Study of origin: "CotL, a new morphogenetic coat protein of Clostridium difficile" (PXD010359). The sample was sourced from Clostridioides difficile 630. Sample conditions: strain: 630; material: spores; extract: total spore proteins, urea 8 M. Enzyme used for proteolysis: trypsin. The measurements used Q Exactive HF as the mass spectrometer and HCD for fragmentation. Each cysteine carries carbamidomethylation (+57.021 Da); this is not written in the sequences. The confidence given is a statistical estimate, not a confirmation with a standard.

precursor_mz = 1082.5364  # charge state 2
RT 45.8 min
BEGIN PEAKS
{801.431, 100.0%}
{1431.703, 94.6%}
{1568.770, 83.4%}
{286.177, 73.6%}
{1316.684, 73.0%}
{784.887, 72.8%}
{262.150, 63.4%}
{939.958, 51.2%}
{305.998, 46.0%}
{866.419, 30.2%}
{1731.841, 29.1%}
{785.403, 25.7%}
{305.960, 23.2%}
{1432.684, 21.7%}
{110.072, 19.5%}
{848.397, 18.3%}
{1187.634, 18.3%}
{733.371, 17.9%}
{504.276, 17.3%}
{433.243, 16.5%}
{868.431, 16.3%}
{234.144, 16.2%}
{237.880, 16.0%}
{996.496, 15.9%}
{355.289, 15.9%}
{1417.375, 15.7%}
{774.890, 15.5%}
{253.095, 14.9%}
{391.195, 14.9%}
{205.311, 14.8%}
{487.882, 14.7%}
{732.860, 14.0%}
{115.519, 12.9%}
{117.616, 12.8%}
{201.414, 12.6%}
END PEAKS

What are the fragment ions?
[(262.150, "y2"), (391.195, "y3"), (504.276, "y4"), (1187.634, "y10"), (1316.684, "y11"), (1431.703, "y12"), (1568.770, "y13"), (784.887, "y13++"), (1731.841, "y14"), (866.419, "y14++"), (939.958, "y15++"), (996.496, "y16++"), (286.177, "b3"), (433.243, "b4"), (733.371, "b6"), (848.397, "b7"), (785.403, "y7-NH3"), (253.095, "internal HD"), (110.072, "Imm-H")]

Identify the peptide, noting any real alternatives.
- TAIFYHDEEQKNIALESR, probability 0.99